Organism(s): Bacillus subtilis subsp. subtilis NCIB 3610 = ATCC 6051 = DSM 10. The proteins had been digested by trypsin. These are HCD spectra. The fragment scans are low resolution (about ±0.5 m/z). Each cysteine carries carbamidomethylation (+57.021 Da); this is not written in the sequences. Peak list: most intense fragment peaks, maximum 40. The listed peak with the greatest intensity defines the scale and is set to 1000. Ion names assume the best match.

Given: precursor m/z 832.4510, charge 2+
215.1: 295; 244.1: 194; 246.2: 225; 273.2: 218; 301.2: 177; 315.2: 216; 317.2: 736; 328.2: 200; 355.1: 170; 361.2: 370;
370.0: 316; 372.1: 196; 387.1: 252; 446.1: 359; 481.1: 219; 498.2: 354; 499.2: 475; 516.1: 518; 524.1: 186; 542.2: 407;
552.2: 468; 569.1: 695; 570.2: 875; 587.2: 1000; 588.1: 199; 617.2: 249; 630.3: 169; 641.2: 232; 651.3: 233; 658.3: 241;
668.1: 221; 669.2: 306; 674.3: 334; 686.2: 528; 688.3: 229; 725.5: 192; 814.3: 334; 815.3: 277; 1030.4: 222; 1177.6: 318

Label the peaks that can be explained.
215.1: b2
361.2: y3
387.1: y7 2+
516.1: y9 2+
587.2: y5
588.1: y5 13C
617.2: b6-NH3
674.3: y6
725.5: y13 2+
1030.4: y9
1177.6: y10

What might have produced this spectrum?
TLSGKFEQVSPETLK
Match confidence: very strong